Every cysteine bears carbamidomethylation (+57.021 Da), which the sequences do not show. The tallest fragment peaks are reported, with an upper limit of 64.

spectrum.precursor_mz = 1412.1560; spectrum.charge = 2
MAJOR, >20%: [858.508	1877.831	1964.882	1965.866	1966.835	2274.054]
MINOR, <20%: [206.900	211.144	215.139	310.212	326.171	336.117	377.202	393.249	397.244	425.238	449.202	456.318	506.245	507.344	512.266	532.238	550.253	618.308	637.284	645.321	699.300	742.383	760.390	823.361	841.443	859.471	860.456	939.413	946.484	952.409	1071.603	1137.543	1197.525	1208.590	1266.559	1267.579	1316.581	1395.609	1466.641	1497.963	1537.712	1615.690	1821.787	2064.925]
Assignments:
- 211.144: int(PL)
- 215.139: b(2)
- 310.212: int(PLV)
- 326.171: int(DPL)
- 336.117: int(GYD)
- 377.202: y(3)
- 397.244: int(PLVS)
- 425.238: int(DPLV)
- 449.202: int(IGYD)
- 506.245: y(4)
- 532.238: b(5)-H2O
- 550.253: b(5)
- 637.284: y(5)
- 742.383: b(7)-H2O
- 760.390: b(7)
- 823.361: y(6)
- 841.443: b(8)-H2O
- 859.471: b(8)
- 939.413: y(16)(2+)
- 946.484: b(9)
- 952.409: y(7)
- 1137.543: y(20)(2+)
- 1266.559: y(10)
- 1267.579: y(22)-H2O(2+)
- 1395.609: y(11)
- 1466.641: y(12)
- 1537.712: y(13)
- 1877.831: y(16)
- 1964.882: y(17)
- 2274.054: y(20)
Putative peptide: TIGYDPLVSPQDAAESNIEWMETEK
Match confidence: 0.99
Also possible: none
Mods: none | Formula: C123H187N29O45S | Precursor mass error: +0.6 ppm | Matched intensity: 68% | Backbone bonds with an ion: 14 of 24 | Protein: D-3-phosphoglycerate dehydrogenase (NEMVEDRAFT_v1g170150, A7SFV8) | Residues: 171-195 | Precursor neutral mass: 2822.297 Da | Order taken from the database: T1-I2, G3-D5, P6-L7, P10-D12, S16-I18, T23-K25

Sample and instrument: Organism: Nematostella vectensis. Enzymatic digestion was performed using trypsin. MS instrument: Q Exactive. Multiply charged fragments may be listed at their singly charged m/z, since the data were charge-deconvoluted.